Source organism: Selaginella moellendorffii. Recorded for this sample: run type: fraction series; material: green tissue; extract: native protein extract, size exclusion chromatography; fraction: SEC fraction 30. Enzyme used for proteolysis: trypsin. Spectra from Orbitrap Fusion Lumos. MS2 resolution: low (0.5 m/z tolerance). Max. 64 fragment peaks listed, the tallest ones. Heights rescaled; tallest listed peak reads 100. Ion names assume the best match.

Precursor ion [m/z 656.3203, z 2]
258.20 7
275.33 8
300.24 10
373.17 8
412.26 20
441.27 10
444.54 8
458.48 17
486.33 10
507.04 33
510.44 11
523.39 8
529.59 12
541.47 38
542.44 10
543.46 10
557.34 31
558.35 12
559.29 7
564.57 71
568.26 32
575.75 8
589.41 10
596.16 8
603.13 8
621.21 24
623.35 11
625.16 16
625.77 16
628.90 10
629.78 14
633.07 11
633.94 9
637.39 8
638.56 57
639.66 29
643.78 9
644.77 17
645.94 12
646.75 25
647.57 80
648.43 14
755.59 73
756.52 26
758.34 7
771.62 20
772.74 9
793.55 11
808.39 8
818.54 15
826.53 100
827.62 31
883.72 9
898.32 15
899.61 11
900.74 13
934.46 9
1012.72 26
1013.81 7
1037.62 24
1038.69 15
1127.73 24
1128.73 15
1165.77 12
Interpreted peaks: 258.20 y2-NH3 | 275.33 y2 | 300.24 b3 | 412.26 y3 | 458.48 a4 | 486.33 b4 | 507.04 y8 2+ | 523.39 y4-H2O | 541.47 y4 | 542.44 y4 iso1 | 557.34 b5 | 558.35 b5 iso1 | 564.57 y9 2+ | 621.21 y10 2+ | 638.56 b6-H2O | 639.66 b6-H2O iso1 | 647.57 precursor-H2O 2+ | 755.59 y6 | 756.52 y6 iso1 | 771.62 b7 | 772.74 b7 iso1 | 826.53 y7 | 827.62 y7 iso1 | 900.74 b8 | 1012.72 y8 | 1013.81 y8 iso1 | 1037.62 b9 | 1038.69 b9 iso1 | 1127.73 y9 | 1128.73 y9 iso1 | 1165.77 b10
Proposed peptides: {"ALDWAVDEHQK": "99%"}
Formula: C58H86N16O19 | Calculated mass: 1310.6255 Da | Error: +0.4 ppm | Intensity explained: 69% | Bond coverage: 9 of 10 | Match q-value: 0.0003 | Measured neutral mass: 1310.626 Da | Order not fixed by the main ion series: V6-D7